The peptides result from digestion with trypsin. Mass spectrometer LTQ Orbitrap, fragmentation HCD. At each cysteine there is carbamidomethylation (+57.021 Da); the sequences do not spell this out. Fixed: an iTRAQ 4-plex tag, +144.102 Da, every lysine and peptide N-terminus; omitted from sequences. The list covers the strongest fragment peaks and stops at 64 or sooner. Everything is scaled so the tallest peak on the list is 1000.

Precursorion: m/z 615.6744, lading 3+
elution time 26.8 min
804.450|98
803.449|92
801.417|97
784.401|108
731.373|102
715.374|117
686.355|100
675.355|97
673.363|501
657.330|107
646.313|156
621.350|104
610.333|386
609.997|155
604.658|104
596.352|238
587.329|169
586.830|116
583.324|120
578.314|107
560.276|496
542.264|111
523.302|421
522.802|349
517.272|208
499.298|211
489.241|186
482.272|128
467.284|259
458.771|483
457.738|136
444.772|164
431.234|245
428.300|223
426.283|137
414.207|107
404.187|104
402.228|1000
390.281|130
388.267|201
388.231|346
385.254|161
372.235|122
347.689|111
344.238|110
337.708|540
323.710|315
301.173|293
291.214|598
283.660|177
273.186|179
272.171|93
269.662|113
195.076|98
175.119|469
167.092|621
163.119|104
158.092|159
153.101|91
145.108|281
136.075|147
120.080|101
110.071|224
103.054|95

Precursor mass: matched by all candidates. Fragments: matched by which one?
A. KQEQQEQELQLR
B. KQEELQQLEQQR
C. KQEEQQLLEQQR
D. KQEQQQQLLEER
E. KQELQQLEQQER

KQEELQQLEQQR, listed as B. For the b and y ions, the match counts are 4 for A, 12 for B, 9 for C, 3 for D and 4 for E.

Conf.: 99%
Peak assignments:
* 145.11 = cleaved tag
* 158.09 = y(1)-NH3
* 175.12 = y(1)
* 273.19 = b(2)++
* 337.71 = b(3)++
* 402.23 = b(4)++
* 414.21 = y(3)-NH3
* 431.23 = y(3)
* 458.77 = b(5)++
* 522.80 = b(6)++
* 523.30 = b(6)++ isotope
* 542.26 = y(4)-H2O
* 560.28 = y(4)
* 578.31 = b(7)-NH3++
* 586.83 = b(7)++
* 610.00 = parent-NH3+++
* 673.36 = y(5)
* 784.40 = y(6)-NH3
* 801.42 = y(6)
* 803.45 = b(4)